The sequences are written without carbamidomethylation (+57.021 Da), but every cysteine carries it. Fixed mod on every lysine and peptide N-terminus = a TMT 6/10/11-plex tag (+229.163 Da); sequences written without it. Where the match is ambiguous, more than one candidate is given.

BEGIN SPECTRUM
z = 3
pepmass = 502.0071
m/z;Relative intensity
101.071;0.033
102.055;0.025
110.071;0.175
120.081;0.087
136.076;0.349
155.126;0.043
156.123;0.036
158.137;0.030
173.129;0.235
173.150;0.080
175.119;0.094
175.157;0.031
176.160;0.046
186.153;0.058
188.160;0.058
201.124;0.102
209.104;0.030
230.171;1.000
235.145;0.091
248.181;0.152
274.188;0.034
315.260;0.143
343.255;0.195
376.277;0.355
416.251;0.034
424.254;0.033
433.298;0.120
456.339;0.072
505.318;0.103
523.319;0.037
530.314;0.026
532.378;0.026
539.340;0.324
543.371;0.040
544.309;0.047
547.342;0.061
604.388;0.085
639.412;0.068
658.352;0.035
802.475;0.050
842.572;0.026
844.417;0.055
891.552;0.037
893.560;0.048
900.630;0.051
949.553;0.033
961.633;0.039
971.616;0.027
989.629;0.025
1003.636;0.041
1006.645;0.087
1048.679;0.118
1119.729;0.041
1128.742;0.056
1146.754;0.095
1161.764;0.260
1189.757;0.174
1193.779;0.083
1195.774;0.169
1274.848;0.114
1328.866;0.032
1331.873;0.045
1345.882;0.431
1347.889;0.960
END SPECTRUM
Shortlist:
#1 ILSKVEK (0.50)
#2 LLSKVEK (0.50)
Leucine and isoleucine cannot be told apart here.
Precursor neutral mass: 1502.999 Da
Peak annotations for the leading candidate: 102.055 imm E; 230.171 intact tag; 315.260 a(1); 343.255 b(1); 376.277 y(1); 456.339 b(2); 505.318 y(2); 543.371 b(3); 604.388 y(3); 900.630 b(4); 1048.679 y(5); 1128.742 b(6); 1161.764 y(6)

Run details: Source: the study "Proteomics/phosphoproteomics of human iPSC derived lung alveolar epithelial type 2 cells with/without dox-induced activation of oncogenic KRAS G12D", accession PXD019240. Sample: Homo sapiens. The protein sample was treated with trypsin for digestion. The mass spectrometer was Q Exactive HF-X. Processing: isotope clusters collapsed and converted to charge 1; other peaks left as measured.